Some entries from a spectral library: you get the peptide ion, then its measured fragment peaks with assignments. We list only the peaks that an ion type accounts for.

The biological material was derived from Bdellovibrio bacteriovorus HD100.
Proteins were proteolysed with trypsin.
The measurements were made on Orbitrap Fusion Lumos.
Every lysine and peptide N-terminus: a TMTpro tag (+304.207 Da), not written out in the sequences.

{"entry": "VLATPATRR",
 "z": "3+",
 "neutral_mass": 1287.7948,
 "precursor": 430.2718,
 "peaks": [[175.12,858,"y1"],[292.17,191,"y5-NH3++"],[300.68,602,"y5++"],[305.21,190,"whole tag"],[329.19,230,"int(ATR)"],[351.21,200,"y6++"],[404.28,871,"b1"],[486.28,219,"y4-NH3"],[517.37,999,"b2"],[583.33,478,"y5-NH3"],[588.40,805,"b3"],[600.36,768,"y5"],[684.38,163,"y6-NH3"],[689.45,127,"b4"],[701.40,171,"y6"],[755.41,195,"y7-NH3"],[772.44,175,"y7"],[868.50,239,"y8-NH3"],[885.53,111,"y8"]]}
Confidence in the match: 99%

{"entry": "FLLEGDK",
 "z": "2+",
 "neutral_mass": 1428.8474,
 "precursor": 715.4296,
 "peaks": [[305.21,463,"whole tag"],[424.29,320,"a1"],[451.32,936,"y1"],[452.28,999,"b1"],[537.37,139,"a2"],[565.37,767,"b2"],[566.35,128,"y2"],[623.37,689,"y3"],[650.45,125,"a3"],[678.45,609,"b3"],[706.43,39,"precursor-H2O++"],[734.41,49,"y4-H2O"],[752.41,449,"y4"],[779.50,81,"a4"],[807.49,566,"b4"],[864.51,101,"b5"],[865.49,417,"y5"],[978.58,389,"y6"],[979.54,506,"b6"]]}
Confidence in the match: 99%

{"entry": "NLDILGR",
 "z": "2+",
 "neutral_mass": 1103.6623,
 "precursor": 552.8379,
 "peaks": [[215.11,62,"y2-NH3"],[232.14,65,"y2"],[305.22,74,"whole tag"],[328.20,110,"y3-NH3"],[342.20,30,"int(LDI)"],[345.22,93,"y3"],[419.26,143,"b1"],[441.28,29,"y4-NH3"],[458.31,999,"y4"],[532.34,75,"b2"],[556.31,72,"y5-NH3"],[573.33,64,"y5"],[619.38,39,"a3"],[647.37,818,"b3"],[686.42,34,"y6"],[760.45,319,"b4"],[873.54,84,"b5"]]}
Confidence in the match: 99%

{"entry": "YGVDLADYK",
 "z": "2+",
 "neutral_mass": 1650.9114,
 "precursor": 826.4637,
 "peaks": [[305.21,494,"whole tag"],[451.32,999,"y1"],[468.28,192,"b1"],[614.38,345,"y2"],[624.36,224,"b3"],[729.41,258,"y3"],[739.39,261,"b4"],[1038.55,255,"b7"]]}
Confidence in the match: 99%

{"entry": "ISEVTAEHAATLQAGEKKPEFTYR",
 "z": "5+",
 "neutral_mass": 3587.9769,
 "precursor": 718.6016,
 "peaks": [[110.07,651,"immonium H"],[305.21,108,"whole tag"],[320.14,29,"int(AEH-H2O)"],[338.14,58,"int(AEH)"],[338.18,40,"y2"],[409.18,48,"int(AEHA)"],[418.30,126,"b1"],[505.33,73,"b2"],[559.67,37,"y8+++"],[577.31,43,"b8-H2O++"],[586.32,554,"b8++"],[621.84,312,"b9++"],[634.37,524,"b3"],[657.35,192,"b10++"],[690.41,173,"int(AGEK)"],[733.44,402,"b4"],[783.11,478,"y15+++"],[806.79,579,"y16+++"],[807.13,999,"y16+++ isotope"],[852.48,249,"y17+++"],[905.53,161,"b6"],[919.17,128,"y19+++"],[932.04,87,"y10++"],[952.86,110,"y20+++"],[967.55,106,"y11++"],[1034.57,619,"b7"],[1057.90,117,"y23+++"],[1058.23,279,"y23+++ isotope"],[1138.65,97,"y14++"],[1174.17,116,"y15++"],[1209.68,90,"y16++"]]}
Confidence in the match: 99%